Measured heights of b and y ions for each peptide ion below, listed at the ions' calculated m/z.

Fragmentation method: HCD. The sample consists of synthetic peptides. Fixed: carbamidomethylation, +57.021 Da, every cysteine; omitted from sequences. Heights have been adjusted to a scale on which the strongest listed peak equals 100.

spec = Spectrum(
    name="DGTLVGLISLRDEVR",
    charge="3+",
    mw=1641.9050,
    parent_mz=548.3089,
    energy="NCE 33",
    msms=[(173.056,3,"b2"),(175.119,6,"y1"),(274.103,13,"b3"),(274.187,15,"y2"),(387.187,5,"b4"),(403.230,4,"y3"),(437.741,3,"y7^2"),(494.283,5,"y8^2"),(550.825,5,"y9^2"),(579.336,100,"y10^2"),(628.870,91,"y11^2"),(685.412,27,"y12^2"),(735.936,6,"y13^2"),(764.446,3,"y14^2")]
)

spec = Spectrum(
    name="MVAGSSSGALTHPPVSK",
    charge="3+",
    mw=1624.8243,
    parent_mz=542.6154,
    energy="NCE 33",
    msms=[(147.113,7,"y1"),(231.116,38,"b2"),(234.145,18,"y2"),(302.153,5,"b3"),(333.213,2,"y3"),(430.266,10,"y4"),(475.277,2,"y9^2"),(503.788,6,"y10^2"),(527.319,100,"y5"),(547.304,10,"y11^2"),(590.820,10,"y12^2"),(634.336,10,"y13^2"),(662.846,18,"y14^2"),(664.378,14,"y6"),(698.365,30,"y15^2"),(747.899,3,"y16^2"),(765.425,17,"y7"),(878.509,14,"y8"),(949.547,9,"y9"),(1006.568,18,"y10"),(1093.600,13,"y11"),(1180.632,5,"y12")]
)

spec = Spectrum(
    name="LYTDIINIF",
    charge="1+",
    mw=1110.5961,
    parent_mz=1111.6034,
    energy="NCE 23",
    msms=[(493.229,13,"b4"),(506.297,7,"y4"),(606.313,39,"b5"),(719.397,30,"b6"),(833.440,46,"b7"),(946.524,100,"b8"),(998.519,2,"y8")]
)